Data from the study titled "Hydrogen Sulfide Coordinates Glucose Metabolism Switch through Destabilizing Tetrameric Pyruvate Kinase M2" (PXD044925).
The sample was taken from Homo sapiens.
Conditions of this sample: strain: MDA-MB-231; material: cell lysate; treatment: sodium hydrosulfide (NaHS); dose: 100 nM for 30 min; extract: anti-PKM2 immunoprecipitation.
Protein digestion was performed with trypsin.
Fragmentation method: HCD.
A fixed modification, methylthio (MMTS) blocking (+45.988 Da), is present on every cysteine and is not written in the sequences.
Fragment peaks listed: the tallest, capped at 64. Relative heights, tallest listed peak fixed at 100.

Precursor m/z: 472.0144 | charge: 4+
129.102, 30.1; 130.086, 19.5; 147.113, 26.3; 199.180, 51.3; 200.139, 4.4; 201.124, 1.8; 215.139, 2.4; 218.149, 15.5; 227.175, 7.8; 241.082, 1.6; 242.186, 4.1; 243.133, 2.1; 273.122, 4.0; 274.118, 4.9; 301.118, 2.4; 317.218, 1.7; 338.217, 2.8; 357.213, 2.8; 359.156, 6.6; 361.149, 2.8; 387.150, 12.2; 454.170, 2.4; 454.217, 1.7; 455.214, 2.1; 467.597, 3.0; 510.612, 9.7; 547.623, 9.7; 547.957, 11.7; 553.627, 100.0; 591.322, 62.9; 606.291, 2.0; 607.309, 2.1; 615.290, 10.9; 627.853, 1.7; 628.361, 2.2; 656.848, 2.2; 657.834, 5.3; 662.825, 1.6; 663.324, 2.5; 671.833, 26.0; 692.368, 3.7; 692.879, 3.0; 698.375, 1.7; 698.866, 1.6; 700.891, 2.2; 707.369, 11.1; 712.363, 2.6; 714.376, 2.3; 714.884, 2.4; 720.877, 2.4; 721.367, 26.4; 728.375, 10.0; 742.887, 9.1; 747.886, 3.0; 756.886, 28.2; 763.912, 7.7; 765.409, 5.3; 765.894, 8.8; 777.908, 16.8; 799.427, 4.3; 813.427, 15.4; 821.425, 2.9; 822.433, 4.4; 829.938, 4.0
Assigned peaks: 553.627 = y14+++; 591.322 = y15+++; 199.180 = a2; 129.102 = y1-H2O; 147.113 = y1; 130.086 = y1-NH3; 218.149 = y2; 728.375 = b12++; 510.612 = y13+++; 227.175 = b2; 765.409 = y13++; 200.139 = y2-H2O; 829.938 = y14++; 467.597 = y12+++; 821.425 = y14-NH3++; 215.139 = int. IE-CO; 700.891 = y12++; 243.133 = int. IE; 201.124 = y2-NH3; 317.218 = y3
Call: LIEEETARRVEELVAK 99%
Mods: none | Calculated mass: 1884.0316 Da | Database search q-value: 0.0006 | From protein: Arginine and glutamate-rich protein 1 (ARGLU1, Q9NWB6) | Residues: 125-140 | Organism: Homo sapiens | Residues the ladder does not order: E5-E12